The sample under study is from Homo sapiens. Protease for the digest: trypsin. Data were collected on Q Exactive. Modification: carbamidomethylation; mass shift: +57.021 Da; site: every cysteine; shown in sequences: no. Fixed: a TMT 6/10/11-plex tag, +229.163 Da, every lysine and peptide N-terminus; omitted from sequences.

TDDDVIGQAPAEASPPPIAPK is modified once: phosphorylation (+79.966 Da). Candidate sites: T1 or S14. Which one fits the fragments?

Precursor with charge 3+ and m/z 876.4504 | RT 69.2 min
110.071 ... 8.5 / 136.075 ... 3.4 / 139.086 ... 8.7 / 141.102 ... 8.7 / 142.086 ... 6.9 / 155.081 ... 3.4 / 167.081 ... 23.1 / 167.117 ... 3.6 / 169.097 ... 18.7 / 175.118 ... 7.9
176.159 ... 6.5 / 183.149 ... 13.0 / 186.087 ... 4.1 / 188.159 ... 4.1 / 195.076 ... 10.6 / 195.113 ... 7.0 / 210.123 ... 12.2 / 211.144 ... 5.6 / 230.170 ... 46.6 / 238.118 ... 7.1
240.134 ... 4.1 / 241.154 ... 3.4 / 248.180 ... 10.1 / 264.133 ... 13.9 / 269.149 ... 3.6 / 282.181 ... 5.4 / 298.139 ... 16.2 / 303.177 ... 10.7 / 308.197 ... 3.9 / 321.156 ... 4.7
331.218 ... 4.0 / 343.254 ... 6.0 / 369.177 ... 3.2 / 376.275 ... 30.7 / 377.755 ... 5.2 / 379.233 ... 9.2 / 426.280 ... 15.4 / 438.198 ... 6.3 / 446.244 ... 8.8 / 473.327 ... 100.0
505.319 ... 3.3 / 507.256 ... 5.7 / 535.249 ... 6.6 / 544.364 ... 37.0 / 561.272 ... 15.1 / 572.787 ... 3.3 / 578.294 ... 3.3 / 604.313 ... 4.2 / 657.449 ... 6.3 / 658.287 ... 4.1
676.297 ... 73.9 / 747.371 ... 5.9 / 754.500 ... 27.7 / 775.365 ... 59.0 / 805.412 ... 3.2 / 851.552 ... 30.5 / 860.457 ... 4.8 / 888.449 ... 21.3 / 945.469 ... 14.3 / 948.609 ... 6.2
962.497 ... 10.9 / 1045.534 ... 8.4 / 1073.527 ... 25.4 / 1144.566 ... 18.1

Putting the modification on S14 matches b4 at 676.297, b5 at 775.365 and b8 at 1073.527; putting it on T1 does not. The site turns out to be S14: TDDDVIGQAPAEAS[+79.9663]PPPIAPK.

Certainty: almost certain, 99%
What each peak is: 141.10 -> internal-AP-CO | 167.12 -> internal-PP-CO | 169.10 -> internal-AP | 183.15 -> internal-PI-CO | 186.09 -> internal-GQ | 195.11 -> internal-PP | 211.14 -> internal-PI | 230.17 -> whole tag | 240.13 -> internal-APA | 282.18 -> internal-PIA | 298.14 -> internal-PAE | 308.20 -> internal-PPI | 331.22 -> b1 | 369.18 -> internal-APAE | 376.28 -> y1 | 377.76 -> y5++ | 379.23 -> internal-PPIA | 426.28 -> y6++ | 446.24 -> b2 | 473.33 -> y2 | 544.36 -> y3 | 561.27 -> b3 | 657.45 -> y4 | 658.29 -> b4-H2O | 676.30 -> b4 | 747.37 -> a5 | 754.50 -> y5 | 775.37 -> b5 | 851.55 -> y6 | 860.46 -> a6 | 888.45 -> b6 | 945.47 -> b7 | 948.61 -> y7 | 1045.53 -> a8 | 1073.53 -> b8 | 1144.57 -> b9